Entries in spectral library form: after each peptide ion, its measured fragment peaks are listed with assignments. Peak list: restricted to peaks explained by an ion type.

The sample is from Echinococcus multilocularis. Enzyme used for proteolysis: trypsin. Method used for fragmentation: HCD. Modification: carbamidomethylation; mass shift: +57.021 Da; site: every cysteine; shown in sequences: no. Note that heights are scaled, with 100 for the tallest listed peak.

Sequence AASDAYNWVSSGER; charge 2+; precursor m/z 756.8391
<peaks>
m/z 934.438: 100 (y8)
m/z 535.247: 93 (y5)
m/z 634.316: 80 (y6)
m/z 820.395: 74 (y7)
m/z 1097.501: 70 (y9)
m/z 143.082: 45 (b2)
m/z 274.103: 36 (internal ASD)
m/z 115.087: 36 (a2)
m/z 175.119: 31 (y1)
m/z 345.140: 29 (b4)
m/z 1168.540: 25 (y10)
m/z 136.076: 23 (immonium Y)
m/z 327.129: 20 (b4-H2O)
m/z 448.215: 19 (y4)
m/z 416.178: 17 (b5)
m/z 1370.598: 14 (y12)
m/z 203.066: 14 (internal SD)
m/z 1283.565: 13 (y11)
m/z 361.182: 12 (y3)
m/z 917.415: 12 (y8-NH3)
m/z 398.168: 12 (b5-H2O)
m/z 256.093: 11 (internal ASD-H2O)
m/z 230.113: 10 (b3)
m/z 235.108: 8 (internal AY)
m/z 159.076: 8 (internal AS)
m/z 518.221: 7 (y5-NH3)
m/z 1080.475: 7 (y9-NH3)
m/z 187.072: 7 (internal DA)
m/z 278.113: 7 (internal YN)
m/z 388.184: 6 (a5)
m/z 207.113: 6 (internal AY-CO)
m/z 159.092: 5 (immonium W)
m/z 561.232: 5 (b6-H2O)
m/z 349.149: 4 (internal AYN)
m/z 431.187: 4 (y4-NH3)
m/z 350.134: 4 (internal DAY)
m/z 803.376: 4 (y7-NH3)
m/z 141.066: 4 (internal AS-H2O)
m/z 212.102: 4 (b3-H2O)
m/z 158.093: 4 (y1-NH3)
</peaks>
ID confidence: 99%